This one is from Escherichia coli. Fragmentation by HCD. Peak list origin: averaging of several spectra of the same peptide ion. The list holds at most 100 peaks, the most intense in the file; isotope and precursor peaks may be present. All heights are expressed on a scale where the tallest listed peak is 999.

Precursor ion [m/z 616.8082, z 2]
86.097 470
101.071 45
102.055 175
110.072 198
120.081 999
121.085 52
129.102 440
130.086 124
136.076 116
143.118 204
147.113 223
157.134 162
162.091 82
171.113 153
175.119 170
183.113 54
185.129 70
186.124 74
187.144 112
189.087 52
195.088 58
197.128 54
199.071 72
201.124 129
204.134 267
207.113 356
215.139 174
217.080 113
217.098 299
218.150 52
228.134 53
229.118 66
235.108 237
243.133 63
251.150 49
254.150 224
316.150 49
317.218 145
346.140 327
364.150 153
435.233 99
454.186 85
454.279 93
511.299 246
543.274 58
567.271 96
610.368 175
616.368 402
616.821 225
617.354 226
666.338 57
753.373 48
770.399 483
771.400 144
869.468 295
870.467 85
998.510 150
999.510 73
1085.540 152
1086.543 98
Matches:
* FSEVC[Carbamidomethyl]VGHLGK (0.99)
Matched intensity: 76%
Protein match: Respiratory nitrate reductase 1 alpha chain (narG, P09152)
Taxon: Escherichia coli
Residues whose order the peaks leave open: none
Matched peaks: 86.097 is imm(L/I); 102.055 is imm(E); 110.072 is imm(H); 120.081 is imm(F); 121.085 is imm(F) iso1; 129.102 is y1-H2O; 130.086 is y1-NH3; 143.118 is internal LG-CO; 147.113 is y1; 171.113 is internal LG; 186.124 is y2-H2O; 189.087 is internal SE-CO; 195.088 is internal GH; 199.071 is internal SE-H2O; 201.124 is internal EV-CO; 204.134 is y2; 207.113 is a2; 217.080 is internal SE; 217.098 is b2-H2O; 229.118 is internal EV; 235.108 is b2; 251.150 is internal HL; 316.150 is internal SEV; 317.218 is y3; 346.140 is b3-H2O; 364.150 is b3; 435.233 is y8²⁺; 454.186 is internal C[Carbamidomethyl]VGH; 454.279 is y4; 511.299 is y5; 543.274 is y10²⁺; 610.368 is y6; 753.373 is y7-NH3; 770.399 is y7; 771.400 is y7 iso1; 869.468 is y8; 870.467 is y8 iso1; 998.510 is y9; 999.510 is y9 iso1; 1085.540 is y10; 1086.543 is y10 iso1